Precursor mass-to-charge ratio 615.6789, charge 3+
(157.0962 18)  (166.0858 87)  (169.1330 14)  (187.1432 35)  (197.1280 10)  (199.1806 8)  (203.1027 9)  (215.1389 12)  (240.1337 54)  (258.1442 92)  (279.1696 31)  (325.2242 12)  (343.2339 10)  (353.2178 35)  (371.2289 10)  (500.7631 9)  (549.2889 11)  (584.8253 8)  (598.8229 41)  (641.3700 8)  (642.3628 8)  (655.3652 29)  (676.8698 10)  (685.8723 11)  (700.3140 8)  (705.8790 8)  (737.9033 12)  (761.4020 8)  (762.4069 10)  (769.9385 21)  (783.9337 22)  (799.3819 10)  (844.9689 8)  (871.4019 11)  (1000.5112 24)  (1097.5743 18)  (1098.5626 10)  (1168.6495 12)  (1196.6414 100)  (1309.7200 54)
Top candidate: GVTIPYRPKPSSSPVIF, probability 0.90
Monoisotopic mass: 1844.0196 Da; Precursor mass error: -2.6 ppm; Explained intensity: 53%; Bonds covered: 7 of 16; Measured neutral mass: 1844.015 Da; Specificity: one end was not made by the enzyme
Matched peaks: 166.0858 = y(1)+ | 279.1696 = y(2)+ | 737.9033 = y(13)++ | 844.9689 = y(15)++ | 157.0962 = b(2)+ | 258.1442 = b(3)+ | 371.2289 = b(4)+ | 642.3628 = b(12)++ | 685.8723 = b(13)++ | 783.9337 = b(15)++ | 240.1337 = b(3)-H2O+ | 353.2178 = b(4)-H2O+ | 676.8698 = b(13)-H2O++ | 343.2339 = a(4)+ | 169.1330 = int PV-CO | 187.1432 = int TI-CO | 197.1280 = int PV | 215.1389 = int TI

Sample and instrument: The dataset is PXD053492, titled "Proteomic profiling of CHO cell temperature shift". The analysed material came from Cricetulus griseus. Sample details: strain: CHO-K1 (monoclonal antibody producing); material: cells; medium: SFM-II; treatment: 37 °C (no shift). Protease used: trypsin. Spectra from Orbitrap Eclipse, fragmentation method HCD.